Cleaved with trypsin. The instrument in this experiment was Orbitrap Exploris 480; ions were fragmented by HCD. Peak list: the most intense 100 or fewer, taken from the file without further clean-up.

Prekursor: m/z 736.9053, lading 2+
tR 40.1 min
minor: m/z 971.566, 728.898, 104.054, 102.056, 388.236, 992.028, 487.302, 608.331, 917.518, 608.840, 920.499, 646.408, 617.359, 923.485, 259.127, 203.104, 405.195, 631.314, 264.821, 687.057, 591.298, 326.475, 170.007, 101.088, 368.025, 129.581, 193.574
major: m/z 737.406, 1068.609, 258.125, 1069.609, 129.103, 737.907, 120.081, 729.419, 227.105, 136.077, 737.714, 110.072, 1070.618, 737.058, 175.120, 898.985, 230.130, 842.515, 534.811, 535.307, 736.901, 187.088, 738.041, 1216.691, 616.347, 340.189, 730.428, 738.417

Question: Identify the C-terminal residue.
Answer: Arginine, symbol R.

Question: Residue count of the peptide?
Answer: Its length is 13 residues.

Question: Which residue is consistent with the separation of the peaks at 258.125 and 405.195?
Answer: Gap of 147.070 observed, consistent with residue mass 147.068 for phenylalanine (F).

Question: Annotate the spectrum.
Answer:
  102.056 immonium E
  120.081 immonium F
  175.120 y1
  227.105 int. PE
  230.130 a2
  258.125 b2
  259.127 b2 M+1
  340.189 int. PEI
  388.236 y4
  405.195 b3
  487.302 y5
  534.811 y10²⁺
  616.347 y6
  736.901 prec²⁺
  842.515 y8
  971.566 y9
  1068.609 y10
  1069.609 y10 M+1
  1070.618 y10 M+2

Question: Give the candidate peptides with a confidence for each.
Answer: AWFPEIIEVGGVR
Probability: 99%
Close rivals: none close

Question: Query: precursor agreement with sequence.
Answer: Theoretical m/z 736.8985; mass error +9.3 ppm.

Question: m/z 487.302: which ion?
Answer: m/z 487.302, ion y5, the last 5 residues (VGGVR), charge 1+.

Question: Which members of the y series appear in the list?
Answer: y1, y4, y5, y6, y8, y9 and y10.

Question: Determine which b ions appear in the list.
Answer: b2 and b3.